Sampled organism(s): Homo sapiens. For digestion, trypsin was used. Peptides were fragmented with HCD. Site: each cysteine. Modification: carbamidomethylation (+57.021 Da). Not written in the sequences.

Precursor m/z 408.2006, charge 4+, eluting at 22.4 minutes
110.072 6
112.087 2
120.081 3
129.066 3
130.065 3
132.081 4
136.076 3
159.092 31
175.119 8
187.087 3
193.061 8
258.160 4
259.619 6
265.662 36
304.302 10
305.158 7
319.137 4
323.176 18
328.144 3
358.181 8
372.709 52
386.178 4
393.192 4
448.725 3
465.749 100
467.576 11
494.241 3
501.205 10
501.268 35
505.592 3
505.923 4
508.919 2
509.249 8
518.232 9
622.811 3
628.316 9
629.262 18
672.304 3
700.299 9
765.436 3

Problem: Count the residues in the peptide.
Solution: 13 residues long.

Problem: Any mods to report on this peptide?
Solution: None.

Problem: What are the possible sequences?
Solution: DNRDQAWVDAQRR - 99%

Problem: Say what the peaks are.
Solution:
- 175.119: y(1)
- 265.662: y(4)++
- 323.176: y(5)++
- 372.709: y(6)++
- 465.749: y(7)++
- 501.268: y(8)++
- 622.811: y(10)++
- 467.576: y(11)+++
- 505.592: y(12)+++
- 386.178: b(3)
- 501.205: b(4)
- 629.262: b(5)
- 700.299: b(6)
- 628.316: y(5)-NH3
- 358.181: a(3)
- 672.304: a(6)
- 112.087: imm R-NH3
- 159.092: imm W
- 505.923: y(12)+++ 13C